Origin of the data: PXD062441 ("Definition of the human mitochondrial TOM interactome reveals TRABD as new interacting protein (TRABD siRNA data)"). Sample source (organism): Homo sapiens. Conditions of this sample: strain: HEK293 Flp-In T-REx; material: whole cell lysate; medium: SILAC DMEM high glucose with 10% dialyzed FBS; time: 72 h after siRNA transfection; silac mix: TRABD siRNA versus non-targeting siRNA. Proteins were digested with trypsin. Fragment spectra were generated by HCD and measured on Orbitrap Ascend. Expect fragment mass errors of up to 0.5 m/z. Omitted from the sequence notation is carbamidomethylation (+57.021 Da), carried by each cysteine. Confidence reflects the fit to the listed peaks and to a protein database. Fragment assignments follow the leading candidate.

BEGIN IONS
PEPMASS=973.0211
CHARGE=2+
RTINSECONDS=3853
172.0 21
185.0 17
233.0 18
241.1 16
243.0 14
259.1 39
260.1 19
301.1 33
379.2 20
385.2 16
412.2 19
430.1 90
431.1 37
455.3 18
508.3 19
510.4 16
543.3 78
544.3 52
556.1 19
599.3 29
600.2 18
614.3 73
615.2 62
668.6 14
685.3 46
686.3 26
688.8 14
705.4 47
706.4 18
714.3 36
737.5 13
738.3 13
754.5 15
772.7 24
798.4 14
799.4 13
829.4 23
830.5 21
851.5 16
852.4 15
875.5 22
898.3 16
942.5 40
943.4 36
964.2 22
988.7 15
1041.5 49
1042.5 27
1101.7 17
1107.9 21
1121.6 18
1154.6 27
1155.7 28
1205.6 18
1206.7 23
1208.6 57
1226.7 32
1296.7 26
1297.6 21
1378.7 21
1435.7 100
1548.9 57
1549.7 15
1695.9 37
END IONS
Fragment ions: y(1) at 185.0, b(2)-NH3 at 233.0, b(3)-H2O at 379.2, y(3) at 385.2, b(4) at 510.4, b(7) at 737.5, precursor-H2O²⁺ at 964.2, y(9) at 1121.6, y(10) at 1208.6, y(12) at 1378.7, y(13) at 1435.7, y(14) at 1548.9, y(14) 13C at 1549.7, y(15) at 1695.9
Best candidate: K[+8.0142]LFIGGLSFETTEESLR[+10.0083]
Estimated confidence: 0.99
Not ruled out: none close
Mods: a heavy SILAC label on K1 and a heavy SILAC label on R17 | Chemical formula: C75[13C]12H139N15[15N]6O28 | Intensity explained: 23% | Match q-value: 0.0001 | Order not fixed by the main ion series: K1-L2, G6-L7, F9-E14, S15-L16